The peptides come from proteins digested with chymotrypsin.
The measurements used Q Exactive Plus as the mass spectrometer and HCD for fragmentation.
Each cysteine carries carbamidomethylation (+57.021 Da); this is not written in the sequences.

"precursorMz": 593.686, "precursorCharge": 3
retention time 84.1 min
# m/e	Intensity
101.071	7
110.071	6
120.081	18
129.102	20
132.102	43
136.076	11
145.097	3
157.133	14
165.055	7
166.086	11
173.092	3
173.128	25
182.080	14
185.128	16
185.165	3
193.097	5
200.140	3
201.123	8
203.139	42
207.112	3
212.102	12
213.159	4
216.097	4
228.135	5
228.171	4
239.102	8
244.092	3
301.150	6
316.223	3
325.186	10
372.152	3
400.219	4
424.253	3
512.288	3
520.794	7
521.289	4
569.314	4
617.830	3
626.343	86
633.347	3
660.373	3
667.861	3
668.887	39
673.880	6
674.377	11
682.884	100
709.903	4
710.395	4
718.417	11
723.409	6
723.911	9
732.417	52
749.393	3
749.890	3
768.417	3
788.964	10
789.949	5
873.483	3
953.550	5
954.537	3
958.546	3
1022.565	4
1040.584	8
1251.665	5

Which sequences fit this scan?
* VKELQRQASPNIVIAL, 99%

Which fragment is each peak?
immonium Q 101.071, y1 132.102, y2-H2O 185.128, internal IV-CO 185.165, internal NI-CO 200.140, y2 203.139, internal PN 212.102, internal IV 213.159, internal NI 228.135, b2 228.171, y3 316.223, internal PNI 325.186, internal PNIV 424.253, b9++ 520.794, b11-NH3++ 617.830, b11++ 626.343, b12-H2O++ 673.880, b12-NH3++ 674.377, b12++ 682.884, b13-H2O++ 723.409, b13-NH3++ 723.911, b13++ 732.417, b14++ 788.964, b8 953.550, b9-H2O 1022.565, b9 1040.584

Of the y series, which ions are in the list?
y1, y2 and y3.

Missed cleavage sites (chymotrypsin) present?
1, on the C-terminal side of L4.

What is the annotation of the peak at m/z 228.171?
m/z 228.171 is identified as b2, representing the first 2 residues (VK), charge 1+.